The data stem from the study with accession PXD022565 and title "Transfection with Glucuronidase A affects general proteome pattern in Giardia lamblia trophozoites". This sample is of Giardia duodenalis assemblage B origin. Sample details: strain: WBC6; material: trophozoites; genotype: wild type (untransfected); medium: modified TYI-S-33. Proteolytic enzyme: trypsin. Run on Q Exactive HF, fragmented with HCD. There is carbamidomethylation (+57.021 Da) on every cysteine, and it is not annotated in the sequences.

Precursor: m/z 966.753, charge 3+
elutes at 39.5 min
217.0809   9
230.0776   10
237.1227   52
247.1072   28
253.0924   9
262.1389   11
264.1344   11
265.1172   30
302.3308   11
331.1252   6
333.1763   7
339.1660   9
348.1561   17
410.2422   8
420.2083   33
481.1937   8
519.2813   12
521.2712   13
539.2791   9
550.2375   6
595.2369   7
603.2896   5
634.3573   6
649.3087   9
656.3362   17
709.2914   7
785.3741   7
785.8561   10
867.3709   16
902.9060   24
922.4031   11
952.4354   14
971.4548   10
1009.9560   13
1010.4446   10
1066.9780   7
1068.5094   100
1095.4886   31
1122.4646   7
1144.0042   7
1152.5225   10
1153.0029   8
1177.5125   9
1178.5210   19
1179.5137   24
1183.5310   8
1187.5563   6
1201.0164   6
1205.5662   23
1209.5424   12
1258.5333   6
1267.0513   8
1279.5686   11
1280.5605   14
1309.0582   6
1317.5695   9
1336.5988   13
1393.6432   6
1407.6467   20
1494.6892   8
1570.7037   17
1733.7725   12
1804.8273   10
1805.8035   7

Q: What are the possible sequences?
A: YTTDNNGNDVAYYAMHPWEHVSADK, 99%

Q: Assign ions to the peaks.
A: 1068.5094 [y9+], 237.1227 [a2+], 420.2083 [y4+], 1095.4886 [y19++], 265.1172 [b2+], 247.1072 [b2-H2O+], 902.9060 [y15++], 1205.5662 [y10+], 1407.6467 [y12+], 1570.7037 [y13+], 348.1561 [b3-H2O+], 656.3362 [y6+], 952.4354 [y16++], 1336.5988 [y11+], 1009.9560 [y17++], 1209.5424 [y21++], 1733.7725 [y14+], 519.2813 [y5+], 262.1389 [y2+], 1804.8273 [y15+], 785.8561 [y13++], 1152.5225 [y20++], 971.4548 [y8+], 230.0776 [int. DN], 1317.5695 [y23++], 217.0809 [int. TD], 649.3087 [int. PWEHV], 1267.0513 [y22++], 481.1937 [b4+], 333.1763 [y3+], 785.3741 [y7+], 595.2369 [b5+], 1066.9780 [y18++], 1144.0042 [y20-NH3++], 1309.0582 [y23-NH3++], 1187.5563 [y10-H2O+], 331.1252 [int. TDN], 1201.0164 [y21-NH3++], 550.2375 [int. HPWE], 1258.5333 [y22-NH3++], 603.2896 [y10++]

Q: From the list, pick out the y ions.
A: y2, y3, y4, y5, y6, y7, y8, y9, y10, y11, y12, y13, y14, y15, y16, y17, y18, y19, y20, y21, y22 and y23.

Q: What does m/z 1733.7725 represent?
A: The ion y14+ accounts for m/z 1733.7725: the last 14 residues (YYAMHPWEHVSADK), charge 1+.

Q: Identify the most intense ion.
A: For m/z 1068.5094, the assignment is y9+: the last 9 residues (PWEHVSADK), charge 1+.